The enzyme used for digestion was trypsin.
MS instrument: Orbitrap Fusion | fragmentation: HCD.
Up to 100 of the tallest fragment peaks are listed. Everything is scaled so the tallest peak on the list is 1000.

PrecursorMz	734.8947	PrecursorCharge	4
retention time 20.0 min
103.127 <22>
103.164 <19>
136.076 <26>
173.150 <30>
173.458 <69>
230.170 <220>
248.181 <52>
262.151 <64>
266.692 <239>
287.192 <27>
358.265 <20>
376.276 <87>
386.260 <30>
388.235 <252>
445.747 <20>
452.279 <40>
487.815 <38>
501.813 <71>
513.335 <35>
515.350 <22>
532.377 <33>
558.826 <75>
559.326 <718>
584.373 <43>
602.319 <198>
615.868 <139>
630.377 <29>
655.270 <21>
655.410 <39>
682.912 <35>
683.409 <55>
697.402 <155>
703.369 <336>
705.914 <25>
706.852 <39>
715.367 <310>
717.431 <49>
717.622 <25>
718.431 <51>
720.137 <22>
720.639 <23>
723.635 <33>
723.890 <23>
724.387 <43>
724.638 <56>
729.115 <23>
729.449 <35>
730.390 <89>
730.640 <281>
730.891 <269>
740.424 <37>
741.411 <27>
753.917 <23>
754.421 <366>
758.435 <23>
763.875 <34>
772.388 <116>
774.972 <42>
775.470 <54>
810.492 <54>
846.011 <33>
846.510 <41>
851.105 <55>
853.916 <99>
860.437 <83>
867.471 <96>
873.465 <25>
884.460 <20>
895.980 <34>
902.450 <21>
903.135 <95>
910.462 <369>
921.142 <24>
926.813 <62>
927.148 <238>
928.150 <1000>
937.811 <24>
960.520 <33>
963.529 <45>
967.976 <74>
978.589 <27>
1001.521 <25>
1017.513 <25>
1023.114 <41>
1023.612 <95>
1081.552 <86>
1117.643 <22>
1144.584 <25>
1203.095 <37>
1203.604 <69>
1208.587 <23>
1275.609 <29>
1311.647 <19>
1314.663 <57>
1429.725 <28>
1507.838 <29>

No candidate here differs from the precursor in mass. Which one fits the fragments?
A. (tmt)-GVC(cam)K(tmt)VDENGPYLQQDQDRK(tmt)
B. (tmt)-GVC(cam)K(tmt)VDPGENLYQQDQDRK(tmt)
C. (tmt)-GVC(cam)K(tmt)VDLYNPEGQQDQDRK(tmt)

C, that is, (tmt)-GVC(cam)K(tmt)VDLYNPEGQQDQDRK(tmt).

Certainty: 0.99
Peak identities: 136.08 (immonium Y), 230.17 (cleaved tag), 266.69 (y(2)²⁺), 287.19 (b(1)), 358.27 (a(2)), 376.28 (y(1)), 386.26 (b(2)), 388.24 (y(4)²⁺), 445.75 (y(5)²⁺), 452.28 (b(4)²⁺), 501.81 (b(5)²⁺), 515.35 (y(2)-NH3), 532.38 (y(2)), 559.33 (b(6)²⁺), 602.32 (y(8)²⁺), 615.87 (b(7)²⁺), 630.38 (y(3)-NH3), 655.27 (int(PEGQQD)), 697.40 (b(8)²⁺), 706.85 (y(10)-NH3²⁺), 715.37 (y(10)²⁺), 730.39 (prec-H2O⁴⁺), 730.64 (prec-NH3⁴⁺), 730.89 (prec-NH3⁴⁺ 13C), 754.42 (b(9)²⁺), 758.44 (y(4)-NH3), 763.88 (y(11)-NH3²⁺), 772.39 (y(11)²⁺), 775.47 (y(4)), 851.11 (y(17)³⁺), 853.92 (y(12)²⁺), 867.47 (b(11)²⁺), 873.47 (y(5)-NH3), 895.98 (b(12)²⁺), 910.46 (y(13)²⁺), 967.98 (y(14)²⁺), 1001.52 (y(6)-NH3), 1017.51 (y(15)²⁺), 1081.55 (b(15)²⁺), 1117.64 (b(6)), 1203.10 (b(17)²⁺), 1203.60 (b(17)²⁺ 13C), 1314.66 (y(9)-H2O), 1429.73 (y(10)), 1507.84 (b(9))